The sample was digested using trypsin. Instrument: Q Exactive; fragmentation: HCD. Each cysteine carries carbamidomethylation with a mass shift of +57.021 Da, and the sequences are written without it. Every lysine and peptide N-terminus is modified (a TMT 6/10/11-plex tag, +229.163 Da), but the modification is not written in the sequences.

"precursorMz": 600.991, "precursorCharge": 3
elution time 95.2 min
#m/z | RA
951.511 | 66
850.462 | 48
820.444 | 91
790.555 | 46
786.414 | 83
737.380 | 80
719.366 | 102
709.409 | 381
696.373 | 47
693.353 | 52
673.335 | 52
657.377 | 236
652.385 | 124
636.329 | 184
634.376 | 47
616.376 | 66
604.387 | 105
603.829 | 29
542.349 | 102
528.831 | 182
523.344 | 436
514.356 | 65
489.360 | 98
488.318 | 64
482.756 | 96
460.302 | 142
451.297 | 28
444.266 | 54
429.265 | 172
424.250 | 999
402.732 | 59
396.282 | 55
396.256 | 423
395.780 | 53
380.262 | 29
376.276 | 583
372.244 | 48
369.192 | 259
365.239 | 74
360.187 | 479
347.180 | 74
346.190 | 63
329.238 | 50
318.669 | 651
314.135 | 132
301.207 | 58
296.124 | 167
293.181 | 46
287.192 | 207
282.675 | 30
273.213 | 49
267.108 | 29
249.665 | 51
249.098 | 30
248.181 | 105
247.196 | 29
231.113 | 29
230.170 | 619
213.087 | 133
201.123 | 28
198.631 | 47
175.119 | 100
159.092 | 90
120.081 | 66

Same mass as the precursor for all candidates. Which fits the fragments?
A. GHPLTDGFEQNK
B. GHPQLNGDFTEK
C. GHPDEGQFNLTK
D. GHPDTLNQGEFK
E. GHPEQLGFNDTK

GHPDTLNQGEFK, candidate D. Matched b and y ion counts: 6 for A, 3 for B, 5 for C, 13 for D and 3 for E.

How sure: 99%
Fragment ions: F immonium at 120.081; internal PD at 213.087; whole tag at 230.170; b1 at 287.192; internal PDT-18 at 296.124; internal PDT at 314.135; b4(2+) at 318.669; b5-18(2+) at 360.187; b5(2+) at 369.192; y1 at 376.276; a2 at 396.256; b2 at 424.250; b7(2+) at 482.756; y2 at 523.344; y3-18 at 634.376; b4 at 636.329; y3 at 652.385; y4 at 709.409; b5-18 at 719.366; b5 at 737.380; y5-17 at 820.444; b6 at 850.462; y6 at 951.511